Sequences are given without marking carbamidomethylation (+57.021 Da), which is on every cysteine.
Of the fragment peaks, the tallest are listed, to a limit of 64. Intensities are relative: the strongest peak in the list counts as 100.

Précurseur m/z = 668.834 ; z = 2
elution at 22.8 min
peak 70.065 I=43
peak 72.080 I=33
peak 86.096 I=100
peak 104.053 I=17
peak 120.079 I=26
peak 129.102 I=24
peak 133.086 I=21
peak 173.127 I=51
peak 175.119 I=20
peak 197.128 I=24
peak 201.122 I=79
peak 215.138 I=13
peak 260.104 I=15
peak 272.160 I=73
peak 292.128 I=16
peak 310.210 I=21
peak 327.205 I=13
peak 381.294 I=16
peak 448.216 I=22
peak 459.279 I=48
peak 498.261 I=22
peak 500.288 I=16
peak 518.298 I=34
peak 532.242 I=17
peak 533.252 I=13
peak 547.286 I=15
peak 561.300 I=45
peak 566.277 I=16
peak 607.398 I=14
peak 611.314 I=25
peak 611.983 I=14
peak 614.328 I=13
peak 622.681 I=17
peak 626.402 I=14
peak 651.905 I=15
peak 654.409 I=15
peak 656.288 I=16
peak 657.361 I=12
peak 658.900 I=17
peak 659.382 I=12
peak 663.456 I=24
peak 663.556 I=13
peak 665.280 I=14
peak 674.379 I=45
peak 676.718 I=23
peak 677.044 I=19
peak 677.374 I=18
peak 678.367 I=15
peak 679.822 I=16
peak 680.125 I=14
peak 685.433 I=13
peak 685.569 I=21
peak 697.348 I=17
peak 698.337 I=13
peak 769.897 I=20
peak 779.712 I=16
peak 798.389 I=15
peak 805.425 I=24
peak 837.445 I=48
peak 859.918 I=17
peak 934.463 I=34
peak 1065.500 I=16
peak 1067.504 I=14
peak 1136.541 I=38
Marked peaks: 175.119 y1 +R, 448.216 y4 +TGD, 561.300 y5 +L, 674.379 y6 +I, 805.425 y7 +M, 934.463 y8 +E, 1065.500 y9 +M, 533.252 y9++, 1136.541 y10 +A, 201.122 b2 +SL, 272.160 b3 +A, 532.242 b5 +ME, 657.361 y6-NH3, 173.127 a2, 86.096 immonium L/I, 104.053 immonium M
Match: SLAMEMILTGDR, probability 0.99
Mods: none | Intensity explained: 39% | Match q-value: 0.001 | From protein: Enoyl-CoA hydratase, mitochondrial (ECHS1, A0A9L0TSX4) | Residues: 186-197 | Protein's organism: Equus caballus | Neutral mass: 1335.653 Da | Residues whose order the peaks leave open: S1-L2, T9-D11

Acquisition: Taxonomy: Equus caballus. The digesting enzyme was trypsin. The method of fragmentation was CID.